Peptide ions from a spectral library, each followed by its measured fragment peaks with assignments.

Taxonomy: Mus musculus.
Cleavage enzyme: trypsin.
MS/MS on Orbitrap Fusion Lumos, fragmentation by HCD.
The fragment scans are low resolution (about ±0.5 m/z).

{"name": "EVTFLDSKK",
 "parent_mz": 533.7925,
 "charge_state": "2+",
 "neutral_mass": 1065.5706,
 "msms": [[525.00, 100, "parent-H2O++"], [221.10, 73], [201.10, 67, "a(2)"], [838.45, 56, "y(7)"], [590.29, 38, "y(5)"], [839.39, 35, "y(7) isotope"], [419.99, 31, "y(7)++"], [239.04, 30, "y(4)++"], [477.22, 26, "y(4) or b(4)"], [225.07, 26], [249.17, 21], [229.10, 19, "b(2)"], [183.09, 19], [790.41, 19], [737.44, 17, "y(6)"], [362.28, 16, "y(3)"], [806.40, 16], [369.25, 15, "y(6)++"], [149.00, 15], [136.15, 15], [312.19, 15, "b(3)-H2O"], [129.12, 12, "y(1)-H2O"], [147.06, 12, "y(1)"], [738.51, 12], [591.30, 11, "y(5) isotope"], [516.36, 11], [668.36, 11], [448.12, 8], [459.30, 8, "b(4)-H2O or y(4)-H2O"], [120.31, 8], [354.24, 8], [478.24, 8], [334.84, 7], [791.39, 7], [416.61, 7], [370.27, 6], [669.37, 5], [719.39, 5, "y(6)-H2O"], [630.23, 4], [781.49, 4], [840.30, 3], [686.24, 3], [698.59, 3], [803.34, 3], [812.45, 3], [675.59, 3], [903.45, 2, "b(8)-NH3"], [911.62, 2], [919.62, 1], [937.77, 1], [961.55, 1], [954.50, 1]]}
P(correct): 99%